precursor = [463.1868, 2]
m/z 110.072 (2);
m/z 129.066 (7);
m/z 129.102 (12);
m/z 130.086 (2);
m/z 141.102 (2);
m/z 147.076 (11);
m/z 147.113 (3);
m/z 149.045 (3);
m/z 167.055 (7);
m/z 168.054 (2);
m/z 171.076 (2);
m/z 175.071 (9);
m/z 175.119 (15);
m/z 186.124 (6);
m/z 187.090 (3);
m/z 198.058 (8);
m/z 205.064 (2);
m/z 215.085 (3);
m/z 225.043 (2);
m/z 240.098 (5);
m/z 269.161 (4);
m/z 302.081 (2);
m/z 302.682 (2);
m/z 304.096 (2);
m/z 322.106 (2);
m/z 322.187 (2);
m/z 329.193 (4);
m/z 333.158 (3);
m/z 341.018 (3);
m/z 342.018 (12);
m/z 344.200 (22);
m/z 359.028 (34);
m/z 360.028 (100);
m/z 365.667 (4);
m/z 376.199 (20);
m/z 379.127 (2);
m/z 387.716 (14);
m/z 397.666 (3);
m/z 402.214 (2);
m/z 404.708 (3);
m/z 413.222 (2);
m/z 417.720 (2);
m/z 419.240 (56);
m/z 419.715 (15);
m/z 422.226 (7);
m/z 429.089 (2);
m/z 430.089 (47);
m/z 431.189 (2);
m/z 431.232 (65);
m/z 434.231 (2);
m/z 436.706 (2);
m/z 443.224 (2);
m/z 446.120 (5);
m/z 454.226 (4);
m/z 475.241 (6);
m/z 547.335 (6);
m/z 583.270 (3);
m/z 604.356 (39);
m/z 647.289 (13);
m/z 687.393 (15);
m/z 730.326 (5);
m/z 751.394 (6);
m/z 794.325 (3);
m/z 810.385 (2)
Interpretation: MM(ox)GDYHR (confidence 90%)
Precursor error: +0.9 ppm | Cleavages seen: 4 of 6 | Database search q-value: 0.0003
Matched peaks:
y_1: 175.119
y_3: 475.241
y_5: 647.289
y_6: 794.325
y_6++: 397.666
y_6-CH4SO: 730.326
y_6-CH4SO++: 365.667
b_2-CH4SO: 215.085
parent-CH4SO++: 431.189
immonium H: 110.072
Probable second peptide in the scan: SSM(ox)GKPFR [z=2] - b_2 175.071, b_3 322.106, y_2 322.187, b_4 379.127, y_3 419.240, y_4 547.335, y_5 604.356, y_6 751.394

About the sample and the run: In terms of species, the sample is from Phaffia rhodozyma. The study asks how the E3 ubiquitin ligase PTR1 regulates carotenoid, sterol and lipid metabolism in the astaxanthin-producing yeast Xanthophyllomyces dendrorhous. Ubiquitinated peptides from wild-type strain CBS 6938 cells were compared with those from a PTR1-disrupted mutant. Proteins were extracted from 12 h cultures in urea buffer, alkylated with iodoacetamide, digested with trypsin and desalted on C18. K-ε-GG peptides were enriched by antibody. Analysis used nanoLC C18 on a Q Exactive HF-X in positive mode, DDA top20 with HCD. The sample: strain: CBS 6938; material: cells; time: 12 h culture; extract: K-ε-GG ubiquitin remnant peptide enrichment. The proteins had been digested by trypsin. Precursors were fragmented using HCD; instrument: Q Exactive HF-X.